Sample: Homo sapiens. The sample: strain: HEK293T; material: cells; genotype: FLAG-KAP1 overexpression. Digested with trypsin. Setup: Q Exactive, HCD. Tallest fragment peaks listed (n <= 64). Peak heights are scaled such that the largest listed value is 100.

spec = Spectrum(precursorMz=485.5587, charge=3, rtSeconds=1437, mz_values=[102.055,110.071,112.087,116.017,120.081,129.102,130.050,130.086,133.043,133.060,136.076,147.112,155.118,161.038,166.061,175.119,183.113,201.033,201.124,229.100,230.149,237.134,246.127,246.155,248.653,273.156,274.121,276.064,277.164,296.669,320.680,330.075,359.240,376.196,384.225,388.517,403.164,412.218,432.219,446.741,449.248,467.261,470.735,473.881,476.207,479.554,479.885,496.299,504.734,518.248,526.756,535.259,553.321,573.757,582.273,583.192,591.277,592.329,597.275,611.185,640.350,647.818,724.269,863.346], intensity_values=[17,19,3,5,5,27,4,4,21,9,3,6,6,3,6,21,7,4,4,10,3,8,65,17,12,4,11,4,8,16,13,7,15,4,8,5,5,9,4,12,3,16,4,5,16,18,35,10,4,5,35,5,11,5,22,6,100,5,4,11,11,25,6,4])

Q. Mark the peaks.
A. 591.277 y9^2 | 246.127 a2 | 526.756 y8^2 | 479.885 precursor-17^3 | 647.818 y10^2 | 582.273 y9-18^2 | 175.119 y1 | 133.043 a1 | 479.554 precursor-18^3 | 102.055 imm E | 296.669 y4^2 | 446.741 y7^2 | 274.121 b2 | 592.329 y4 | 518.248 y8-17^2 | 120.081 imm F | 403.164 b3 | 863.346 b7 | 112.087 imm R-17

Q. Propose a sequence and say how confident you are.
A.
1) C[Carbamidomethyl]LEC[Carbamidomethyl]GKDFNRR: 99%